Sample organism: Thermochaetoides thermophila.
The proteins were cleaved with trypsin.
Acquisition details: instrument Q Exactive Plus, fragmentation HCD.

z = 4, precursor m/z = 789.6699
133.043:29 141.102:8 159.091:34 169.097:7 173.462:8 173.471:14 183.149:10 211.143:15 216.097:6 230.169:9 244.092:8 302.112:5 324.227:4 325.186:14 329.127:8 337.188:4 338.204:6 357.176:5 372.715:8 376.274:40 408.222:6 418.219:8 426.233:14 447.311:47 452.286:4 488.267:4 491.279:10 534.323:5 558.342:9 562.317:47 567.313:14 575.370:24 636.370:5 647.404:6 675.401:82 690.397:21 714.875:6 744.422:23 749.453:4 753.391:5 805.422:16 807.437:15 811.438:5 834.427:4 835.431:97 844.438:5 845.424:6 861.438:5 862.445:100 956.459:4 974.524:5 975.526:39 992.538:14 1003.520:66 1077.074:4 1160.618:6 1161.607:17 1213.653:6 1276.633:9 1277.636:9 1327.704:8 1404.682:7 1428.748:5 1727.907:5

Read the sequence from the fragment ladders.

The neutral mass calculated from the precursor m/z 789.6699 and charge 4+ is 3154.650 Da.

y ladder from the C-terminus, baseline water + proton = 19.018:
y1 376.274: +357.256 = K(+229.16)
y2 447.311: +71.037 = A
y3 575.370: +128.059 = Q
y4 690.397: +115.027 = D
y5 805.422: +115.025 = D
y6 862.445: +57.023 = G
y7 975.526: +113.081 = L/I
y8 1161.607: +186.081 = W
y9 1276.633: +115.026 = D
y10 1404.682: +128.049 = Q
y(n) 1727.907: +323.225 = a stretch of undetermined residues
Between the last y ion and the whole peptide (MH+): 1427.75 = a stretch of undetermined residues

Reading the b ions from the N-terminus, with a proton (1.007) as the start:
b2 491.279: +490.272 = possibly F + N, after taking off the terminal +229.16 (order not shown)
b3 562.317: +71.038 = A
b4 675.401: +113.084 = L/I
b5 835.431: +160.030 = C(+57.02)
b7 1003.520: +168.089 = possibly A + P (order not shown)
b9 1213.653: +210.133 = possibly L/I + P (order not shown)
b10 1327.704: +114.051 = N
b11 1428.748: +101.044 = T

These steps get as far as [490.272]ALC(cam)[168.089][210.133]NT[323.225]QDWLGDDQAK(tmt), leaving the gaps open. Leu and Ile weigh the same, so both are written L.

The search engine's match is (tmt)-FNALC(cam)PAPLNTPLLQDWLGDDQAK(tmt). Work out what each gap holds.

(tmt)-FN weighs 490.274, for the gap of 490.272.
PA weighs 168.090, for the gap of 168.089.
PL weighs 210.137, for the gap of 210.133.
PLL weighs 323.221, for the gap of 323.225.
Total: 3154.653 Da calculated, 3154.650 Da from the precursor.

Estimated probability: 99%
Assigned peaks: 862.445 is y6, 835.431 is b5, 675.401 is b4, 1003.520 is b7, 447.311 is y2, 562.317 is b3, 376.274 is y1, 975.526 is y7, 159.091 is immonium W, 133.043 is immonium C(cam), 575.370 is y3, 690.397 is y4, 1161.607 is y8, 805.422 is y5, 211.143 is int(PL), 807.437 is a5, 567.313 is int(PLLQD), 426.233 is int(PLNT), 325.186 is int(PLN), 491.279 is b2, 183.149 is int(PL-CO), 1277.636 is y9+i, 230.169 is cleaved tag, 1276.633 is y9, 558.342 is y3-NH3, 141.102 is int(PA-CO), 244.092 is int(QD), 329.127 is int(C(cam)PA), 1327.704 is b10, 1404.682 is y10, 169.097 is int(PA), 647.404 is a4, 1213.653 is b9, 845.424 is y6-NH3, 216.097 is int(NT), 844.438 is y6-H2O, 1428.748 is b11, 636.370 is int(PLNTPL), 534.323 is a3, 302.112 is int(DW), 1727.907 is y13, 357.176 is int(LQD), 753.391 is int(PLLQDW), 452.286 is int(PLLQ), 488.267 is y7^2, 324.227 is int(PLL), 1077.074 is y17^2, 337.188 is y4-NH3^2